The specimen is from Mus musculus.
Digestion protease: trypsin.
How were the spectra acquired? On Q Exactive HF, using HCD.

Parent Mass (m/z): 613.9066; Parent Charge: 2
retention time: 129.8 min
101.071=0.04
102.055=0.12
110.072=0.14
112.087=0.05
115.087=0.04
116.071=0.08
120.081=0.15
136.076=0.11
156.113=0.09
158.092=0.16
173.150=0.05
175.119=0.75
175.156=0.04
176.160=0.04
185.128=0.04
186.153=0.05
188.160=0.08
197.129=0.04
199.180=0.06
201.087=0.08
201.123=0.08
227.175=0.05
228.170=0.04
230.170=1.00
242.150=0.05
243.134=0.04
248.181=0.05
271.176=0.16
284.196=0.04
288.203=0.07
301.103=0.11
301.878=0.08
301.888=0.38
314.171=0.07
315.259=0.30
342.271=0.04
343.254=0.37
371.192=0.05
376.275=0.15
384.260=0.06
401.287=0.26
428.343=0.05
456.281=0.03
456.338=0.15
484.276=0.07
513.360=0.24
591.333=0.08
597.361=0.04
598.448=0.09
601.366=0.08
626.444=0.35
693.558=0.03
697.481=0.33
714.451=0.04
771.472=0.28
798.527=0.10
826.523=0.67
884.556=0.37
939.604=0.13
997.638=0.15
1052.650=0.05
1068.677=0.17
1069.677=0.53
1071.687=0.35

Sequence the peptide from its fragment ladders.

At charge 2+, a precursor m/z of 613.9066 gives a neutral mass of 1225.799 Da.

y series, reading in from the C-terminus, initial value water plus a proton (19.018):
y1 175.119: +156.101 = R
y2 288.203: +113.084 = L/I
y3 401.287: +113.084 = L/I
y5 601.366: +200.079 = a gap that could be A + E
y6 714.451: +113.085 = L/I
y7 771.472: +57.021 = G
y8 884.556: +113.084 = L/I
From the final y ion to the full peptide (MH+): 342.25 = L/I with the terminal +229.16

Start at 1.007 (a proton) and follow the b series from the N-terminus:
b1 343.254: +342.247 = L/I with the terminal +229.16
b2 456.338: +113.084 = L/I
b3 513.360: +57.022 = G
b4 626.444: +113.084 = L/I
b5 697.481: +71.037 = A
b6 826.523: +129.042 = E
b7 939.604: +113.081 = L/I
Last b ion to whole peptide (MH+, less water): 269.19 = a gap that could be L/I + R

Peptide: (tmt)-LLGLAELLR | calculated mass: 1225.796 Da. Caveat: nothing in these steps tells L from I.

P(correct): 99%
Ion assignments: 175.119 = y1 +R, 288.203 = y2 +L, 401.287 = y3 +L, 601.366 = y5 +AE, 714.451 = y6 +L, 771.472 = y7 +G, 884.556 = y8 +L, 343.254 = b1 +(tmt)-L, 456.338 = b2 +L, 513.360 = b3 +G, 626.444 = b4 +L, 697.481 = b5 +A, 826.523 = b6 +E, 939.604 = b7 +L, 158.092 = y1-NH3, 271.176 = y2-NH3, 384.260 = y3-NH3, 315.259 = a1, 428.343 = a2, 598.448 = a4, 798.527 = a6, 185.128 = int. LA, 199.180 = int. LL-CO, 201.087 = int. AE, 227.175 = int. LL, 242.150 = int. GLA, 243.134 = int. EL, 284.196 = int. LGL, 314.171 = int. LAE, 371.192 = int. GLAE, 102.055 = immonium E, 112.087 = immonium R-NH3, 230.170 = cleaved tag